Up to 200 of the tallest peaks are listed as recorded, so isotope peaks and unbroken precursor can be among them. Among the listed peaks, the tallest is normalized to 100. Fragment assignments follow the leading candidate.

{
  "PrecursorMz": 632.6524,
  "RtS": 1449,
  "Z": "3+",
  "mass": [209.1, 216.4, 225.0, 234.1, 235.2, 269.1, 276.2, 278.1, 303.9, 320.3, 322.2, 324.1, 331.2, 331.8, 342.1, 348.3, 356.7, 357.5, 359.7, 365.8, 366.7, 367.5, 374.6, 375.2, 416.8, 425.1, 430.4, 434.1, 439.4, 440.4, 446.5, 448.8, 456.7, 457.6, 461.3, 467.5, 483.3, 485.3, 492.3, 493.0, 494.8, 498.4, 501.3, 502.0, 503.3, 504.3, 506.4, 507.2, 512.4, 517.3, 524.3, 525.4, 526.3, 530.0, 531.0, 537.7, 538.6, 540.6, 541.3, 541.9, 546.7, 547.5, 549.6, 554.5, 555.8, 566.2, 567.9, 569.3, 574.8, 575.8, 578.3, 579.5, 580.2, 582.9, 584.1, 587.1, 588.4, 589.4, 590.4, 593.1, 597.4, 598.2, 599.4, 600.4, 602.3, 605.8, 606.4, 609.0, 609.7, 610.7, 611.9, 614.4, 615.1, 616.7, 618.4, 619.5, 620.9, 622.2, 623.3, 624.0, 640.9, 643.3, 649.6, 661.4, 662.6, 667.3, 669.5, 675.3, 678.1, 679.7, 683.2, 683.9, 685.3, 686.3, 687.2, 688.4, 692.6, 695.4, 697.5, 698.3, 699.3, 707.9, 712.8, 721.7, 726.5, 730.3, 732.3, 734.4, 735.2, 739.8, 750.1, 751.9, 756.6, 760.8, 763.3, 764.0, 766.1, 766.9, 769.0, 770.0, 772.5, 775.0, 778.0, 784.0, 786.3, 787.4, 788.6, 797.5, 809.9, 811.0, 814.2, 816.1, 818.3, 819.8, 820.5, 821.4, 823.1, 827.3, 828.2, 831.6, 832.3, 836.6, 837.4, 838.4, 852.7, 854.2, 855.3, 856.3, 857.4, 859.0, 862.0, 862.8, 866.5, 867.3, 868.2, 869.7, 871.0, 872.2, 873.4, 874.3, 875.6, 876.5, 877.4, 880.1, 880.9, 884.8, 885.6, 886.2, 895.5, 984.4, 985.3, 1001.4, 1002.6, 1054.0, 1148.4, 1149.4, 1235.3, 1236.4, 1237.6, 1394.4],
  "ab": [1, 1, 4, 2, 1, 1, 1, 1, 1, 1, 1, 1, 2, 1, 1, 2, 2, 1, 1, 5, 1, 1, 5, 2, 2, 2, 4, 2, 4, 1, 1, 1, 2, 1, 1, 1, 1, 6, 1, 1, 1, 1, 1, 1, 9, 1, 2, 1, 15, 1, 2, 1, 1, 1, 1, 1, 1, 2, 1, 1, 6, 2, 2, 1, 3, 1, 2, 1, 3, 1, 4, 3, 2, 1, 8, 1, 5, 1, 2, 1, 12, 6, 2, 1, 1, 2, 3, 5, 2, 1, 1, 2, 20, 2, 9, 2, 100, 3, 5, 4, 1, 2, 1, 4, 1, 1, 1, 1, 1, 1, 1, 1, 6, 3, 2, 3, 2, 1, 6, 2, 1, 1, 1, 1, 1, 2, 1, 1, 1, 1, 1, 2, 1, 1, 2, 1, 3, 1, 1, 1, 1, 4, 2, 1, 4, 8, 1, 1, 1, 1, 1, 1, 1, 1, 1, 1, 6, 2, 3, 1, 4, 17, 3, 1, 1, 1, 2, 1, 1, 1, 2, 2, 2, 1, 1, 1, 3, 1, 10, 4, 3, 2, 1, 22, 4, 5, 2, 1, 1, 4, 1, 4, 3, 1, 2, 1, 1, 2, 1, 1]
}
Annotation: [(485.3, "y4"), (598.2, "y5"), (685.3, "y6"), (786.3, "y7"), (873.4, "y8"), (1001.4, "y9"), (1148.4, "y10"), (574.8, "y10^2"), (618.4, "y11^2"), (836.6, "y15^2"), (880.1, "y16^2"), (225.0, "b2"), (661.4, "b6"), (374.6, "b7^2"), (512.4, "b9^2"), (555.8, "b10^2"), (606.4, "b11^2"), (775.0, "b14^2"), (875.6, "b16^2"), (503.3, "b9-18^2"), (597.4, "b11-18^2"), (686.3, "y6 iso1"), (874.3, "y8 iso1"), (1149.4, "y10 iso1")]
Sequences that fit:
  HSVSIHSFQSTSLHNSK [99%]
Modified residues: none
Mass error: +3.6 ppm
Bonds covered: 12 of 16
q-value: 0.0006
Protein match: Paladin (PALD1, Q9ULE6)
Residues: 31-47

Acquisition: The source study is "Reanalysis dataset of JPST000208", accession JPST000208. The sample was obtained from Homo sapiens. Experimental condition: material: cultured cells; health: colorectal cancer; mixed cell lines: SW480 (non-metastatic) and SW620 (metastatic). enzyme=trypsin. Source instrument: LTQ Orbitrap Velos. Fragment m/z values are accurate only to about 0.5.